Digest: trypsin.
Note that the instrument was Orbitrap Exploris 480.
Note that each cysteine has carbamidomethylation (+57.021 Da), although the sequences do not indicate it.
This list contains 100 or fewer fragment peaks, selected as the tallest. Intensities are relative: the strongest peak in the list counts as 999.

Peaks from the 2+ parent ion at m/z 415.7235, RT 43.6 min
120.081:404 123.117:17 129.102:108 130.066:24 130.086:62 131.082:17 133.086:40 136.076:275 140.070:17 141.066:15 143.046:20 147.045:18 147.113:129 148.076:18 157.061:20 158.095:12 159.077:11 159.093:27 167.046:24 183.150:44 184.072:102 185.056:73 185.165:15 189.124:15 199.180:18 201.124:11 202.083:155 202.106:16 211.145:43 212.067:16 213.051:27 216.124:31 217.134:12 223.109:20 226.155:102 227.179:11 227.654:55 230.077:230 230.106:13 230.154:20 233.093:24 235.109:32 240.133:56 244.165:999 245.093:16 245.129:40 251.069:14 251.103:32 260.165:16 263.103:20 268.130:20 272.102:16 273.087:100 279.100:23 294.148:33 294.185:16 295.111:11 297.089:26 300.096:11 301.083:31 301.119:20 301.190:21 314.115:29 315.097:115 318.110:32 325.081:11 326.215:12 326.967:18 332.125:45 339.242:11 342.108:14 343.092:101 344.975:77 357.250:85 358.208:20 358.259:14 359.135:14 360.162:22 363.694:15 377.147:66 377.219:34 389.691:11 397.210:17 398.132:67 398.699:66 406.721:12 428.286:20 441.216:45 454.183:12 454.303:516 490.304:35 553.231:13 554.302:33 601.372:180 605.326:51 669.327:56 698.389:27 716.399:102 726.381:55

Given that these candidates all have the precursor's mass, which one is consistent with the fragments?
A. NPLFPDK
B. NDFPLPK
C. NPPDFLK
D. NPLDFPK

B
In terms of matched b and y ions, the counts are 2 for A, 10 for B, 2 for C and 3 for D.

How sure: high
Explained peaks: y1 at 147.113, y2 at 244.165, y3 at 357.250, y4 at 454.303, y4++ at 227.654, y5 at 601.372, y5++ at 301.190, y6 at 716.399, b2 at 230.077, b3 at 377.147, y1-H2O at 129.102, y1-NH3 at 130.086, y2-H2O at 226.155, y3-H2O at 339.242, y6-H2O at 698.389, b2-H2O at 212.067, b2-NH3 at 213.051, b3-H2O at 359.135, a2 at 202.083, parent-H2O++ at 406.721, PL-CO internal at 183.150, PL internal at 211.145, FP-CO internal at 217.134, DF-CO internal at 235.109, FP internal at 245.129, DF internal at 263.103, F immonium at 120.081